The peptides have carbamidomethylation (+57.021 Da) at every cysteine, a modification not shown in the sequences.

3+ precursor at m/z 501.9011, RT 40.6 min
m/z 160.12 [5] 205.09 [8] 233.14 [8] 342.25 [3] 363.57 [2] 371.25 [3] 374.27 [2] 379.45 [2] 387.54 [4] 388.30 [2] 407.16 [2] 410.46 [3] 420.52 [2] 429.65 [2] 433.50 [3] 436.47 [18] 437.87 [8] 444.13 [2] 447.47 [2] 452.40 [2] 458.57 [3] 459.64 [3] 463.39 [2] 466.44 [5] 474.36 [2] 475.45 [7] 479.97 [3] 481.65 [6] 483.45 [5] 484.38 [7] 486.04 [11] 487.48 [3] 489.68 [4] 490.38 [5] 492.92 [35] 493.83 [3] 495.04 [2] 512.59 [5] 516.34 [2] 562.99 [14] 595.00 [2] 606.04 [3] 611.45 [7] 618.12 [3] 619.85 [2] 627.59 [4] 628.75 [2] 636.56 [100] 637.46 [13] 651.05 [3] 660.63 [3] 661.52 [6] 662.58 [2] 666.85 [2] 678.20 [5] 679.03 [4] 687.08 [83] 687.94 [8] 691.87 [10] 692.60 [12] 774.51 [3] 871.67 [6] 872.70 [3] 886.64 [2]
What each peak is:
ion	m/z
y5	611.45
y7	886.64
y8^2	512.59
y9^2	562.99
y10^2	636.56
y11^2	687.08
b2	233.14
b7^2	447.47
a2	205.09
Putative peptide: MTFTHFQGFMTR
Reliability: 99%
Other possibilities: none close
Theoretical neutral mass: 1502.6799 Da; Explained intensity: 46%; Protein match: Cytochrome c1, heme protein, mitochondrial (Tb08.26N11.340, D6XKS6); Position in protein: 52-63; Organism: Trypanosoma brucei

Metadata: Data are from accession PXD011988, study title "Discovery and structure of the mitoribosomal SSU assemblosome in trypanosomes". Sample from Trypanosoma brucei brucei TREU927. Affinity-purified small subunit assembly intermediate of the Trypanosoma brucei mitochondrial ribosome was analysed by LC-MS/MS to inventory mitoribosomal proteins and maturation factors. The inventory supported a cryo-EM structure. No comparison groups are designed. The sample: strain: TREU927; material: affinity-purified mitoribosomal small subunit assembly intermediate. Digestion protease: trypsin. Recorded on LTQ Orbitrap Elite. MS2 resolution: low (0.5 m/z tolerance).